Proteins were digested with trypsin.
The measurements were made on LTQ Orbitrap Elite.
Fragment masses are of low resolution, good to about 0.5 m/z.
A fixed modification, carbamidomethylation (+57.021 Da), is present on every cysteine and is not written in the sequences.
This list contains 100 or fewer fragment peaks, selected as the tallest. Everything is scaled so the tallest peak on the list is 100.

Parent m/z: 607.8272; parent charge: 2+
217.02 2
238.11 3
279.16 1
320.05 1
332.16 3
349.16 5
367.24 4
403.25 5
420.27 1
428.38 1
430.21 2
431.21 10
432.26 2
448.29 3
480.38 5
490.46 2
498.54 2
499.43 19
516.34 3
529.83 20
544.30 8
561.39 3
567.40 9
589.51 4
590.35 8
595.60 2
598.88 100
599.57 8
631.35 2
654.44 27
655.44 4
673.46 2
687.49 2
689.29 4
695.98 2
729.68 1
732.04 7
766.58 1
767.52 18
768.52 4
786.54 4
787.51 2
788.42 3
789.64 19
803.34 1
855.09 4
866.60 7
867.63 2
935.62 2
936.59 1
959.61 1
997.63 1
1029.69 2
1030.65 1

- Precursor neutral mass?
  A neutral mass of 1213.640 Da follows from (m/z − 1.00728) × 2.

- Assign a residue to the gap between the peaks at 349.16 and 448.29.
  The separation is 99.13, consistent with valine (V) at residue mass 99.07.

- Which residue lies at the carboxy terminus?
  Residue: arginine (R).

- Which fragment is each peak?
  598.88 -> parent-18^2+; 654.44 -> y6; 767.52 -> y7; 431.21 -> b4-17; 567.40 -> y5; 544.30 -> b5-17; 866.60 -> y8; 349.16 -> b3; 480.38 -> y4; 655.44 -> y6 M+1; 367.24 -> y3; 768.52 -> y7 M+1; 561.39 -> b5; 238.11 -> y2; 332.16 -> b3-17; 448.29 -> b4; 631.35 -> b6-17; 1029.69 -> y9; 867.63 -> y8 M+1; 432.26 -> b4-17 M+1; 1030.65 -> y9 M+1; 959.61 -> b9-18

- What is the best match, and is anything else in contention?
  #1 QGYVLSSIEGR(+6.02) (secure, 99%)

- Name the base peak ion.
  At m/z 598.88: parent-18^2+, corresponding to the whole peptide after loss of water.

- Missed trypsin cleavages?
  Missed cleavages: none.

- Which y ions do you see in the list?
  y2, y3, y4, y5, y6, y7, y8 and y9.

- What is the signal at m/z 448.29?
  m/z 448.29 is b4: the first 4 residues (QGYV), charge 1+.